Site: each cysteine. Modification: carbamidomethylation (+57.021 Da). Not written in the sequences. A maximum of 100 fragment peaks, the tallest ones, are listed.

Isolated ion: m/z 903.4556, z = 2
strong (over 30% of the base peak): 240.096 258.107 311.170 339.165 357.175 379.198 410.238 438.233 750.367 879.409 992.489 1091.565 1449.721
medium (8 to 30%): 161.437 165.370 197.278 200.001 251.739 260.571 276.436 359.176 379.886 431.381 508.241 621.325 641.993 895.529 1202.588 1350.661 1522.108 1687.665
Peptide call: EQVVMQVLEELEMTK
Confidence: 99%
Modifications: none; Formula: C77H132N18O27S2; Theoretical neutral mass: 1804.8951 Da; Error: +0.9 ppm; Intensity explained: 68%; Backbone bonds with an ion: 10 of 14; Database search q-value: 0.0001; Order taken from the database: E1-Q2, M5-Q6, M13-K15
Interpreted peaks: b2-H2O+ = 240.096; b2+ = 258.107; b3-H2O+ = 339.165; b3+ = 357.175; VMQ internal = 359.176; y3+ = 379.198; b4-H2O+ = 438.233; y4+ = 508.241; y5+ = 621.325; y6+ = 750.367; y7+ = 879.409; y8+ = 992.489; y9+ = 1091.565; y10-NH3+ = 1202.588; y11+ = 1350.661; y12+ = 1449.721

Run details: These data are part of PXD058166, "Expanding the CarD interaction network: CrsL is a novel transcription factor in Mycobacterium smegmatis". The sample originates from Mycolicibacterium smegmatis. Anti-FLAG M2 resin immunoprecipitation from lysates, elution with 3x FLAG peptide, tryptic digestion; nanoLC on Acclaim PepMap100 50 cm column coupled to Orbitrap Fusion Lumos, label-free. Recorded for this sample: material: cells; genotype: ApeB-FLAG; treatment: anhydrotetracycline induction; dose: 10 ng/mL anhydrotetracycline; time: stationary phase (24 h); medium: Middlebrook 7H9 with 0.2% glycerol and 0.05% Tween 80; extract: anti-FLAG immunoprecipitation eluate. Digested with trypsin. Instrument = Orbitrap Fusion Lumos; fragmentation = HCD.